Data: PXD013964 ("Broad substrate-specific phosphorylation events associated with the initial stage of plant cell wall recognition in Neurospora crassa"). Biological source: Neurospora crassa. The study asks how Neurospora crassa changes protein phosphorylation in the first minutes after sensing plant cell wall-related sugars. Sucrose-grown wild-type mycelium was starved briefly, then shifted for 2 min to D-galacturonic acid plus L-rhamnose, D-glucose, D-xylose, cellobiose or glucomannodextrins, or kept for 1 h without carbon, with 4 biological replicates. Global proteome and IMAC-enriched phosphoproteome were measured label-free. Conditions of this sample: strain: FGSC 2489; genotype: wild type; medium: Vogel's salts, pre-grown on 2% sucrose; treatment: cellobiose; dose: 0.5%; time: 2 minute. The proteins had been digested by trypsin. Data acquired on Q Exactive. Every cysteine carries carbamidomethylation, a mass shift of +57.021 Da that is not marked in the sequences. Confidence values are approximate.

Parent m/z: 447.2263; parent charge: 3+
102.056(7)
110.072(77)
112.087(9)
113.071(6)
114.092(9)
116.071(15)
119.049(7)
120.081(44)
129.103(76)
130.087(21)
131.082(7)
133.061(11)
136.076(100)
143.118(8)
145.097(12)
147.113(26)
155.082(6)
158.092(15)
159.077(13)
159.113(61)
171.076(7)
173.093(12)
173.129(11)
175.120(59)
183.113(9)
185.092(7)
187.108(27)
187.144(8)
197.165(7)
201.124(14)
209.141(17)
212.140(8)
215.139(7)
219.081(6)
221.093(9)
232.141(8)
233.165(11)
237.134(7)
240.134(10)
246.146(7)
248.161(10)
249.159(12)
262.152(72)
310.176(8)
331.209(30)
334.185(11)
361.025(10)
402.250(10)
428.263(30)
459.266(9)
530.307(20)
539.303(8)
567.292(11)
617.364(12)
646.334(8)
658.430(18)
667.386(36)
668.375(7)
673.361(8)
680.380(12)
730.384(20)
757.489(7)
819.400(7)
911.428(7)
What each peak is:
  175.120 y1 +R
  459.266 y4 +NGL
  530.307 y5 +A
  334.185 y6(2+) +H
  911.428 y8 +DE
  187.108 b2 +SV
  158.092 y1-NH3
  159.113 a2
  102.056 imm. E
  110.072 imm. H
  112.087 imm. R-NH3
Potential peptides:
1. SVLEDEHANGLR | firm, 99%
Elemental formula: C55H90N18O21
Theoretical neutral mass: 1338.6528 Da
Share of listed intensity explained: 26%
Bonds covered: 6 of 11
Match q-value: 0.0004
Protein match: Rho GTPase activator (NCU00553, Q7SF96)
Protein positions: 77-88
Taxon: Neurospora crassa
Measured neutral mass: 1338.657 Da